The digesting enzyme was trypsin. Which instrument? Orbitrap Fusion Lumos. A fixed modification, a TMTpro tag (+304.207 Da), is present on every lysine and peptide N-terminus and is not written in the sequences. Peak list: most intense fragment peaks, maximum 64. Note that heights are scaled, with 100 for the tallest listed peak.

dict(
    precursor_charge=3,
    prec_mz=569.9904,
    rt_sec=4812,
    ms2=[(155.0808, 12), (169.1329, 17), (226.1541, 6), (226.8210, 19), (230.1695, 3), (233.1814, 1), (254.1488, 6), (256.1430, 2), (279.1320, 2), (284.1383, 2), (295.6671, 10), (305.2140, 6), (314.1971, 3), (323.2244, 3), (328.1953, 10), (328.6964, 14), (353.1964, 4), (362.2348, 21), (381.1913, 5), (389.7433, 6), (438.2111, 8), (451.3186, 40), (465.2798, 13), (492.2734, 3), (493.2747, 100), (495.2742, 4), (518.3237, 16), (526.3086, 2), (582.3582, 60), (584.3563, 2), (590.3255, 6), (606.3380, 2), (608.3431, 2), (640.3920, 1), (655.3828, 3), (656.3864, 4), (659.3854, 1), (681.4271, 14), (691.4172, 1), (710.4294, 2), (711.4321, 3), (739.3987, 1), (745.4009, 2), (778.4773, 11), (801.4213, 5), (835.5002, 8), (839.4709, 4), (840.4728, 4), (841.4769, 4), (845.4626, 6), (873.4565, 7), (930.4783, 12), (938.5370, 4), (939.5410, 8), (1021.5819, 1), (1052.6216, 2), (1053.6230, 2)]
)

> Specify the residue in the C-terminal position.
Lysine, symbol K.

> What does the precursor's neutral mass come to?
Subtract 1.00728 from the m/z and multiply the result by 3: 1706.949 Da.

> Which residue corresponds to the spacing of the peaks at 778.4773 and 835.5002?
The interval measures 57.0229 and matches glycine (G), residue mass 57.0215.

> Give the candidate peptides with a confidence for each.
GMPPWGPVMK
Estimated probability: 0.99

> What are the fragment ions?
493.2747 → b2
582.3582 → y2
451.3186 → y1
362.2348 → b1
681.4271 → y3
465.2798 → a2
155.0808 → int(GP)
930.4783 → b6
778.4773 → y4
835.5002 → y5
438.2111 → int(PPWG)
873.4565 → b5
845.4626 → a5
254.1488 → int(GPV)
590.3255 → b3
389.7433 → y4^2
305.2140 → tag ion
381.1913 → int(PPW)
256.1430 → int(PW-28)
608.3431 → y8^2
284.1383 → int(PW)
1021.5819 → y6